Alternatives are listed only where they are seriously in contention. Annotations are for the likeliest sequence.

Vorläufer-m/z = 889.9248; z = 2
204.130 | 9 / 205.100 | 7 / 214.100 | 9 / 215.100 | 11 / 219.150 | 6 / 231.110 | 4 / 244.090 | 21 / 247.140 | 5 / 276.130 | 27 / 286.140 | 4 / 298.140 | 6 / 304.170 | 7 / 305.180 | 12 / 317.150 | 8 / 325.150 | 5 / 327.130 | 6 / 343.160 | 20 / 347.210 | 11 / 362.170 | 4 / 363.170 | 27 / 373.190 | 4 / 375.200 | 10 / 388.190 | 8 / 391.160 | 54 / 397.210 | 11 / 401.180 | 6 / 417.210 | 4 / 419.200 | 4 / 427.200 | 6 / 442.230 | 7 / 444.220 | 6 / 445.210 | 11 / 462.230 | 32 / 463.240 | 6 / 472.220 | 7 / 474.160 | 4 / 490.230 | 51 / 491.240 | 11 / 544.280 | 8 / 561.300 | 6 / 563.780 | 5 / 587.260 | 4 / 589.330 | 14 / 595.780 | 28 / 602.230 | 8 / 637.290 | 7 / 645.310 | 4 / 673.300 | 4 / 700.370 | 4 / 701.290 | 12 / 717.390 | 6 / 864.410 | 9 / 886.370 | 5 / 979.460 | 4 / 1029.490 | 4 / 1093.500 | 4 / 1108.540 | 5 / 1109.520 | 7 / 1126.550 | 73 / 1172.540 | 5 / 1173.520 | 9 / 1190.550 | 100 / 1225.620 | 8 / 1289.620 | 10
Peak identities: 305.18 [y3 +TGK], 589.33 [y6 +VGQ], 717.39 [y7 +Q], 864.41 [y8 +M[+15.9949]], 979.46 [y9 +D], 1093.50 [y10 +N], 1190.55 [y11 +P], 595.78 [y11 2+], 1289.62 [y12 +V], 645.31 [y12 2+], 215.10 [b2 +VD], 286.14 [b3 +A], 343.16 [b4 +G], 490.23 [b5 +F], 700.37 [y7-NH3], 1029.49 [y10-CH4SO], 1126.55 [y11-CH4SO], 1172.54 [y11-H2O], 1173.52 [y11-NH3], 563.78 [y11-CH4SO 2+], 587.26 [y11-NH3 2+], 1225.62 [y12-CH4SO], 325.15 [b4-H2O], 472.22 [b5-H2O], 327.13 [internal PND], 375.20 [internal AGFV], 391.16 [internal DAGF], 701.29 [internal PNDM[+15.9949]QV]
Ranked matches: {"VDAGFVPNDM[+15.9949]QVGQTGK": "probable"}
PTMs: oxidation on M10
Calculated mass: 1777.8305 Da
Matched intensity: 60%
Cleavages seen: 11 of 16
From protein: Electron transfer flavoprotein subunit alpha, mitochondrial (Etfa, P13803)
Location: 252-268
Measured neutral mass: 1777.835 Da
Termini: one end was not made by the enzyme
Stretches of unproven order: V1-D2, V12-Q14, T15-K17

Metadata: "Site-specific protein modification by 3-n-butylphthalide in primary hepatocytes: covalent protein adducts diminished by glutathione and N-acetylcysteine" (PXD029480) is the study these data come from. The biological material was derived from Rattus norvegicus. The protease here was trypsin. Instrument = Q Exactive HF-X.